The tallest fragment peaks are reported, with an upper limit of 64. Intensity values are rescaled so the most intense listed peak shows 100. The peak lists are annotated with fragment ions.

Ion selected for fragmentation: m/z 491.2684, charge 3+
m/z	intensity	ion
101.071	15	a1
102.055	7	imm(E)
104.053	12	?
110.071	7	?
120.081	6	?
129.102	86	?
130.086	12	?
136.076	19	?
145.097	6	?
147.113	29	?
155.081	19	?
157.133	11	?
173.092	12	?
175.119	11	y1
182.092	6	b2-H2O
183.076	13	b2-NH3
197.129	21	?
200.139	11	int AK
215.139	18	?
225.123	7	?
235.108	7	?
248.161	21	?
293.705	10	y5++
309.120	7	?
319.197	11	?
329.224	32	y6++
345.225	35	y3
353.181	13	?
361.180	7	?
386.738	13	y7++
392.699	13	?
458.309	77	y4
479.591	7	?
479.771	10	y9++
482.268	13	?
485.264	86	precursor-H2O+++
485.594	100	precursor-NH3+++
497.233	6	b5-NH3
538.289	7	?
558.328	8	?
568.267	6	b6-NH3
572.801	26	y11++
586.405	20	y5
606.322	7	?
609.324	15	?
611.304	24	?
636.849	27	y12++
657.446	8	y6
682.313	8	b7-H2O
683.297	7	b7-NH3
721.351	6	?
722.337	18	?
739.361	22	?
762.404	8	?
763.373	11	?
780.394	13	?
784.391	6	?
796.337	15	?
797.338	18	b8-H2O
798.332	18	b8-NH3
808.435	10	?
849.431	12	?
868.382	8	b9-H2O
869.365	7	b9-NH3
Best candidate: QAKGEADDAKIGIR
Certainty: 0.99
Other possibilities: -
Modifications: none
Formula: C61H106N20O22
Monoisotopic mass: 1470.7791 Da
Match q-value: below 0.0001
Protein match: Ribosome-recycling factor (frr, F0RC25)
Protein's organism: Cellulophaga lytica
Neutral mass: 1470.783 Da
Order not shown by the fragments: Q1-A2, G4-E5, A6-D7, G12-I13

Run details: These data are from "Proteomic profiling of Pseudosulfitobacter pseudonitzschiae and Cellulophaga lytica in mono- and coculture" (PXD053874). Organisms in this study: Cellulophaga lytica and Pseudosulfitobacter pseudonitzschiae. The digest was prepared with trypsin. Precursors were fragmented using HCD; instrument: Orbitrap Exploris 480.